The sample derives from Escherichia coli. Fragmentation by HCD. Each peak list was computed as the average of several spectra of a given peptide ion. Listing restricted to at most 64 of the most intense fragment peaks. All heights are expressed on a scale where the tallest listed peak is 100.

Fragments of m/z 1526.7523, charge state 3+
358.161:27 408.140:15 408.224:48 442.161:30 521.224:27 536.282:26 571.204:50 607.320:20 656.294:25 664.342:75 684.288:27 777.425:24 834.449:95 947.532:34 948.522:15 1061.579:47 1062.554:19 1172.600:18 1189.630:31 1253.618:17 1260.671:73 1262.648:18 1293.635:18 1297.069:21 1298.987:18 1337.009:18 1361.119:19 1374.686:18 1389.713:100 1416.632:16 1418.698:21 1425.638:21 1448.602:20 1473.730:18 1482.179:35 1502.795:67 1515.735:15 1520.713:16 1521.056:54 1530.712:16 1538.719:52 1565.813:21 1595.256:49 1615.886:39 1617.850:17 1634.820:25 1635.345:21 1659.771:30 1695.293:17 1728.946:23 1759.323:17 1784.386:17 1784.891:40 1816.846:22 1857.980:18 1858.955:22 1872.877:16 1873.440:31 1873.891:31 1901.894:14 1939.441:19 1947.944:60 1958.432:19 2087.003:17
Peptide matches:
  YYDELPTEGNEHGQAFRDVELEKELLIEAQNLGLGAQFGGK, near certain
Cleavages seen: 21 of 40; Taxon: Escherichia coli
Ions assigned: 408.224 (y4+), 536.282 (y5+), 607.320 (y6+), 664.342 (y7+), 777.425 (y8+), 834.449 (y9+), 947.532 (y10+), 1061.579 (y11+), 1189.630 (y12+), 1260.671 (y13+), 1389.713 (y14+), 1502.795 (y15+), 1615.886 (y16+), 1728.946 (y17+), 1857.980 (y18+), 1565.813 (y29++), 1784.386 (y33++), 1947.944 (y36++), 442.161 (b3+), 571.204 (b4+), 684.288 (b5+), 1448.602 (b12+), 1297.069 (b22++), 1361.119 (b23++), 1425.638 (b24++), 1482.179 (b25++), 1538.719 (b26++), 1595.256 (b27++), 1659.771 (b28++), 1695.293 (b29++), 1759.323 (b30++), 1872.877 (b32++), 1172.600 (y12-NH3+), 1939.441 (y36-NH3++), 1416.632 (b24-H2O++), 656.294 (a5+), 1520.713 (prec-H2O+++), 1521.056 (prec-NH3+++), 358.161 (int DEL), 408.140 (int YDE), 521.224 (int YDEL), 948.522 (y10+ 13C), 1784.891 (y33++ 13C), 1858.955 (y18+ 13C)